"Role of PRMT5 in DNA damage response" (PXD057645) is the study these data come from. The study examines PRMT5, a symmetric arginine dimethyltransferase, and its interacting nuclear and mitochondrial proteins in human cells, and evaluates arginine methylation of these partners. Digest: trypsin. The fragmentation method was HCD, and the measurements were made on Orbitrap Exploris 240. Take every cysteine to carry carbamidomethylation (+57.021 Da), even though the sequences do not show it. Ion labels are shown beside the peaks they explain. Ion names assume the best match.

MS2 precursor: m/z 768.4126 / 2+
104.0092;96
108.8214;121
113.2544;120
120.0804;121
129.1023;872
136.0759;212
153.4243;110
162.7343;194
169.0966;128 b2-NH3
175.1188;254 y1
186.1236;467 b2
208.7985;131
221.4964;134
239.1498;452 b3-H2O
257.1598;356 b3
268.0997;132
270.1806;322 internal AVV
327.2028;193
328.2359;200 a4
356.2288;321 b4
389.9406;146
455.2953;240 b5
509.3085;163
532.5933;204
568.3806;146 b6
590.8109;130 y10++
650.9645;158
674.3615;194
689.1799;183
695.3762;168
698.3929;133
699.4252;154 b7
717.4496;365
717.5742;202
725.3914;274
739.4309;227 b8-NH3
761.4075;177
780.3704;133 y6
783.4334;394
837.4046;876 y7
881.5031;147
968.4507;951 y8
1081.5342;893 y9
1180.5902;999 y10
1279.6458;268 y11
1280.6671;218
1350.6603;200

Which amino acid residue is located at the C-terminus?
Arginine (R)

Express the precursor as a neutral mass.
By the relation M = (m/z − 1.00728) × 2, M is 1534.811 Da.

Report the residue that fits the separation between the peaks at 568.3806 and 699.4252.
Here the gap is 131.0446, a match for methionine (M) with its residue mass of 131.0405.

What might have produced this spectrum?
GKAVVLMGKNTMMR - 99%